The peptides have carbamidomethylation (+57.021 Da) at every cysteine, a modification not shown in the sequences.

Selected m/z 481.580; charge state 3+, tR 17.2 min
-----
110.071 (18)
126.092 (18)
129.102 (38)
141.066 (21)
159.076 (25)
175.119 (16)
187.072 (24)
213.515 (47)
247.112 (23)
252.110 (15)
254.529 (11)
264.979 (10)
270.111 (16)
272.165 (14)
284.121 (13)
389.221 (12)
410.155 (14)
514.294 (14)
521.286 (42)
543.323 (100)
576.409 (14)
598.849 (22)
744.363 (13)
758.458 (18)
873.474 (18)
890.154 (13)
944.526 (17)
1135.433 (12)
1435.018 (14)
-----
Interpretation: GETNPADSKPGTIR, probability 99%
Modified residues: none
Chemical formula: C59H99N19O23
Backbone bonds with an ion: 7 of 13
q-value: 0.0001
Peptide ends: one end was not made by the enzyme
Order taken from the database: G1-E2, T3-N4, S8-K9, P10-I13
Peak identities: a2 = 159.076; y1 = 175.119; b2 = 187.072; b3-18 = 270.111; y5^2 = 272.165; internal PAD = 284.121; y10^2 = 521.286; y5 = 543.323; y7 = 758.458; y8 = 873.474; y9 = 944.526

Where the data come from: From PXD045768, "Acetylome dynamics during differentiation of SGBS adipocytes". The sample was sourced from Homo sapiens. Sample details: strain: SGBS; material: differentiating adipocytes (cells); treatment: adipogenic differentiation; extract: acetyl-lysine immunoaffinity enriched peptides. For digestion, trypsin was used. Measurements were performed with Q Exactive HF as the instrument.